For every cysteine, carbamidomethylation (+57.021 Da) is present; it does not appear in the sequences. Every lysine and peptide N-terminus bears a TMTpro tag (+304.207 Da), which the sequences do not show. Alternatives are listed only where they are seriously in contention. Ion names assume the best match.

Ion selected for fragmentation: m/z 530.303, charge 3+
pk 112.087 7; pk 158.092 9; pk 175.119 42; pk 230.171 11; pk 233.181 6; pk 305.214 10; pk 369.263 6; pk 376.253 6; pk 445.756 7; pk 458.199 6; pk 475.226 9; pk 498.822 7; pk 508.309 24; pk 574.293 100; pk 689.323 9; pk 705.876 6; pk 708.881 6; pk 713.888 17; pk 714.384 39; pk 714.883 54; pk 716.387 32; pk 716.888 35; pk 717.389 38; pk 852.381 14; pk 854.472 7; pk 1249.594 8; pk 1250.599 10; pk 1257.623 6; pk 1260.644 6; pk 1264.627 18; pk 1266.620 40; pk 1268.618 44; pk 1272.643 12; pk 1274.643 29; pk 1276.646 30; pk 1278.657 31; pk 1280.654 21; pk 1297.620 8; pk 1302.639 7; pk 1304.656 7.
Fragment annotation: 175.119 is y1; 475.226 is y5; 574.293 is y6; 689.323 is y7; 852.381 is y8; 369.263 is b1^2; 508.309 is b3^2; 158.092 is y1-17; 458.199 is y5-17; 112.087 is immonium R-17; 305.214 is intact tag
Best hit: KYDVGGGER
Est. probability: 99%
Chemical formula: C57[13C]14H115N15[15N]4O21; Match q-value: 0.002; Protein match: Tyrosine-protein phosphatase non-receptor type 11 (PTPN11, Q06124); Protein positions: 178-186; Specificity: one end was not made by the enzyme; Residues the ladder does not order: G5-E8

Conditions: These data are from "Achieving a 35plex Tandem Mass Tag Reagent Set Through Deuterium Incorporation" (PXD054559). The specimen is from Homo sapiens. Sample conditions: material: cells. Digest: trypsin. Fragmentation was carried out by HCD.